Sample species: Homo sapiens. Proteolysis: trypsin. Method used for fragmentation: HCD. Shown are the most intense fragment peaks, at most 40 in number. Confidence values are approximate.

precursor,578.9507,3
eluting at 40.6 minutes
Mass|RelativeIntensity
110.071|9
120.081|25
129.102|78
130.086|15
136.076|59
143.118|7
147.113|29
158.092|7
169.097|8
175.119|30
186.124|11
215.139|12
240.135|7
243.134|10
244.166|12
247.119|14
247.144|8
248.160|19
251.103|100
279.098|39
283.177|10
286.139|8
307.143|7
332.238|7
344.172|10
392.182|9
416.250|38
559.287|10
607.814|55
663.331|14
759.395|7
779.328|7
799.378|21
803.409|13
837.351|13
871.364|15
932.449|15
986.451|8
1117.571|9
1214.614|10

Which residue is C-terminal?
K, that is, lysine.

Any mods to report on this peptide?
Yes, the peptide carries deamidation on N1 and carbamidomethylation on C9.

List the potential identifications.
N[Deamidated]YLEPGKEC[Carbamidomethyl]VQPATK
Certainty: confident, 99%
Runners-up: none

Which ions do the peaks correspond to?
- 129.102: y1-18
- 130.086: y1-17
- 136.076: Imm-Y
- 147.113: y1
- 169.097: PA internal
- 186.124: GK internal
- 215.139: LE-28 internal
- 243.134: LE internal
- 248.160: y2
- 251.103: a2
- 279.098: b2
- 283.177: PGK internal
- 392.182: b3
- 416.250: y4
- 559.287: y10(2+)
- 607.814: y11(2+)
- 663.331: y12-18(2+)
- 1117.571: y10
- 1214.614: y11

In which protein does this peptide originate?
Sarcoplasmic/endoplasmic reticulum calcium ATPase 2 (ATP2A2, P16615), residues 989 to 1003.

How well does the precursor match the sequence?
We calculate m/z 578.9504, so the error is +0.5 ppm.

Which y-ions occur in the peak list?
y1, y2, y4, y10 and y11.